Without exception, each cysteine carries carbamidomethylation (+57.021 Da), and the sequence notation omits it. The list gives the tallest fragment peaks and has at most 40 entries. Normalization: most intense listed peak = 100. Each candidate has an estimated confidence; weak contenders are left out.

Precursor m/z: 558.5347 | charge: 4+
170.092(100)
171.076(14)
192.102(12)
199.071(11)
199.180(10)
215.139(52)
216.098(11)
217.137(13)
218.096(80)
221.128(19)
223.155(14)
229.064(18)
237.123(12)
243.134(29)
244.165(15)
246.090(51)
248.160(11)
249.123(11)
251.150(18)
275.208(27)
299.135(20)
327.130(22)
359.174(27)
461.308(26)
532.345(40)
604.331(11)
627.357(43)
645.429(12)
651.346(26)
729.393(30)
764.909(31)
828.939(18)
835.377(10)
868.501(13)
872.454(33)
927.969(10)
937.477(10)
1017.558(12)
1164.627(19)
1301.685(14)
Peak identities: IE-CO internal at 215.139, SGA internal at 216.098, a2 at 218.096, b2-NH3 at 229.064, IE internal at 243.134, b2 at 246.090, y2 at 275.208, b3 at 359.174, y4 at 461.308, y5 at 532.345, y6 at 645.429, y11++ at 651.346, y13++ at 729.393, y14++ at 764.909, y16++ at 828.939, y17++ at 872.454, y18-H2O++ at 927.969, y9 at 1017.558, y10 at 1164.627, y11 at 1301.685
Plausible peptides:
#1 NMIESGAAGVHFEDQLASVKK: confident
Mods: none; Monoisotopic mass: 2230.1052 Da; Backbone bonds with an ion: 13 of 20

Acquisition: Species of origin: Aliivibrio salmonicida LFI1238. Recorded for this sample: strain: LFI1238; medium: minimal medium with 1% beta-chitin as sole carbon source; time: mid-exponential phase. Digest: trypsin. Recorded with HCD fragmentation (instrument: Q Exactive).